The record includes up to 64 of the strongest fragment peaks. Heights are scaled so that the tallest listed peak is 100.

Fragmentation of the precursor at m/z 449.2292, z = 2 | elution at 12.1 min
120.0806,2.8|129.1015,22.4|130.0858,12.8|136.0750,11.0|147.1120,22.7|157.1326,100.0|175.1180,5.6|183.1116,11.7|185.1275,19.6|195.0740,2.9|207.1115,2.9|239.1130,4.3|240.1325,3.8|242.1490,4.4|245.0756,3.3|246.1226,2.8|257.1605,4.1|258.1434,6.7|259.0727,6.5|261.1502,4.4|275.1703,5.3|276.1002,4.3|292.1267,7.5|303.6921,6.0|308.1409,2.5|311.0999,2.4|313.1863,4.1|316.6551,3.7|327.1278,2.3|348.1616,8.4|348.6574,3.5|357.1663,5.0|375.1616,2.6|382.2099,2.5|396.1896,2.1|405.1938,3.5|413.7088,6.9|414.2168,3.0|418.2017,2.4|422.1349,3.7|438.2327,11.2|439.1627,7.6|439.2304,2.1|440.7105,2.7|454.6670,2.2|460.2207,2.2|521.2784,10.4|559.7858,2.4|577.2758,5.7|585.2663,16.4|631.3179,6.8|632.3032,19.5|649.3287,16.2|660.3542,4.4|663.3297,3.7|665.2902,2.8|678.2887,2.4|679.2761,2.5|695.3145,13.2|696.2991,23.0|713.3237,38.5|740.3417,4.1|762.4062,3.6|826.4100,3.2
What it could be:
1. ALQM[Oxidation]YQK 99%
PTMs: oxidation on M4; Elemental formula: C39H64N10O12S; Mass error: +1.4 ppm; Cleavages seen: 6 of 6; Protein match: RNA polymerase-associated protein CTR9 (ctr-9, Q03560); Protein positions: 663-669; Protein's organism: Caenorhabditis elegans; Precursor neutral mass: 896.444 Da
Fragment assignments: [(157.1326, "a2"), (713.3237, "y5"), (696.2991, "y5-NH3"), (147.1120, "y1"), (129.1015, "y1-H2O"), (185.1275, "b2"), (585.2663, "y4"), (649.3287, "y5-CH4SO"), (130.0858, "y1-NH3"), (438.2327, "y3"), (136.0750, "Y immonium"), (439.1627, "QM[Oxidation]Y internal"), (292.1267, "YQ internal"), (413.7088, "y6^2"), (258.1434, "y2-NH3"), (275.1703, "y2"), (357.1663, "y5^2"), (242.1490, "LQ internal"), (276.1002, "QM[Oxidation] internal"), (257.1605, "y2-H2O"), (313.1863, "b3"), (762.4062, "y6-CH4SO"), (405.1938, "y6-NH3^2"), (826.4100, "y6"), (440.7105, "precursor-NH3^2"), (460.2207, "b4")]

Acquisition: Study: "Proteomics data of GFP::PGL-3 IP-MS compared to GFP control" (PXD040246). Organism of origin: Caenorhabditis elegans. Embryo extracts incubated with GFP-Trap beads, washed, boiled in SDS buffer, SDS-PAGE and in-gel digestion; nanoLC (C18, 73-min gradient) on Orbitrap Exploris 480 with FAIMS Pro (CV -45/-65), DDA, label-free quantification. Digestion enzyme: trypsin. Acquisition: HCD on Orbitrap Exploris 480.